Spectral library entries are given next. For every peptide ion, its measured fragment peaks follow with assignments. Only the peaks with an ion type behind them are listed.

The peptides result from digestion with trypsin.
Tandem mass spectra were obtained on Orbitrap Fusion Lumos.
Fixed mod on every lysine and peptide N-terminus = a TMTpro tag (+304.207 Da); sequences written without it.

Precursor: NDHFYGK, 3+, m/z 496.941
110.071=44 "imm(H)"
120.081=21 "imm(F)"
136.076=6 "imm(Y)"
257.139=1 "internal-HF-CO"
285.135=2 "internal-HF"
305.214=4 "whole tag"
327.169=4 "b3-H2O++"
336.175=48 "b3++"
409.710=8 "b4++"
419.257=9 "b1+"
451.320=10 "y1+"
508.341=46 "y2+"
517.259=1 "b2-NH3+"
534.284=100 "b2+"
643.348=8 "a3+"
653.332=3 "b3-H2O+"
671.341=27 "b3+"
671.406=39 "y3+"
818.479=11 "y4+"
981.475=1 "b5+"
Probability correct: 0.99

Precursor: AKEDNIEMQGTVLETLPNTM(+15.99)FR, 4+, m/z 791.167
175.119=3 "y1+"
243.134=5 "internal-IE"
260.106=4 "internal-MQ"
322.186=3 "y2+"
391.186=12 "y6++"
404.778=4 "b2++"
469.302=4 "b3++"
526.815=13 "b4++"
583.836=37 "b5++"
640.377=48 "b6++"
684.310=4 "y5+"
704.898=100 "b7++"
717.366=59 "y6-CH4SO+"
770.418=45 "b8++"
770.920=50 "b8++ iso1"
781.363=68 "y6+"
834.447=31 "b9++"
862.957=17 "b10++"
904.476=40 "b11-H2O++"
904.977=55 "b11-NH3++"
913.482=24 "b11++"
913.984=34 "b11++ iso1"
931.496=13 "y8-CH4SO+"
1052.619=4 "b4+"
1060.542=11 "y9-CH4SO+"
1124.540=6 "y9+"
1126.100=4 "b15-NH3++"
1173.625=9 "y10-CH4SO+"
1237.620=6 "y10+"
1408.784=4 "b7+"
Probability correct: 0.99

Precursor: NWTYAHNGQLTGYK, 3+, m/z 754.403
110.071=27 "imm(H)"
305.213=27 "whole tag"
391.261=7 "a1+"
419.257=87 "b1+"
451.319=100 "y1+"
539.273=15 "b6++"
596.296=23 "b7++"
614.382=17 "y2+"
624.808=22 "b8++"
671.405=34 "y3+"
688.373=9 "b3-H2O+"
688.835=25 "b9++"
706.382=23 "b3+"
772.450=44 "y4+"
851.439=6 "b4-H2O+"
869.443=26 "b4+"
885.536=18 "y5+"
912.489=6 "a5+"
940.483=64 "b5+"
1070.614=9 "y7+"
1184.664=7 "y8+"
Probability correct: 0.99